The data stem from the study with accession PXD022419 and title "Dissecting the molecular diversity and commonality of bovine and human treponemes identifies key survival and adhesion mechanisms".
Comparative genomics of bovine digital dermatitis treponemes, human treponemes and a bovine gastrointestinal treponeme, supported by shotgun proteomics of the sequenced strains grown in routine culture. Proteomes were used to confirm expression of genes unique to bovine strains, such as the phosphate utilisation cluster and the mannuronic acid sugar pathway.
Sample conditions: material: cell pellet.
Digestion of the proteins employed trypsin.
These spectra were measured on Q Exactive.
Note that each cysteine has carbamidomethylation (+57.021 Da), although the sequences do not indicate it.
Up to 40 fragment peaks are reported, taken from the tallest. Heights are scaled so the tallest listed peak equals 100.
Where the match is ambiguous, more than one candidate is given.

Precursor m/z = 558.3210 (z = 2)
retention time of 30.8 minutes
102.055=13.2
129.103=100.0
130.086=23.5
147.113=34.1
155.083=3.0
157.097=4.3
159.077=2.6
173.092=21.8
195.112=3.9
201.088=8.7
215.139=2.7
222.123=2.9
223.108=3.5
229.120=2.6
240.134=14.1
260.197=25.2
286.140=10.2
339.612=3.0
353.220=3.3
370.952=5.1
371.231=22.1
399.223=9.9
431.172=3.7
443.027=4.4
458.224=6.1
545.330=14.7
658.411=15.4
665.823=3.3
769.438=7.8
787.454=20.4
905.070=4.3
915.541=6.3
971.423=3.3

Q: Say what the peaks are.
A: y1 at 147.113, y2 at 260.197, y5 at 545.330, y6 at 658.411, y7 at 787.454, y8 at 915.541, b2 at 201.088, b4 at 458.224, y1-H2O at 129.103, y1-NH3 at 130.086, y3-H2O at 371.231, y7-H2O at 769.438, a2 at 173.092, int(GV) at 157.097, int(VE) at 229.120, int(GVE) at 286.140, int(ELGV) at 399.223, Imm-E at 102.055

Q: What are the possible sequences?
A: AEKELGVEIK
Conf.: 99%
Alternative assignments: nothing close

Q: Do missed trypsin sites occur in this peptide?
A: n = 1; after K3.

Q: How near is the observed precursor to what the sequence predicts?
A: theoretical_mz=558.3190; error=+3.6 ppm.

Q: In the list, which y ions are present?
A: y1, y2, y5, y6, y7 and y8.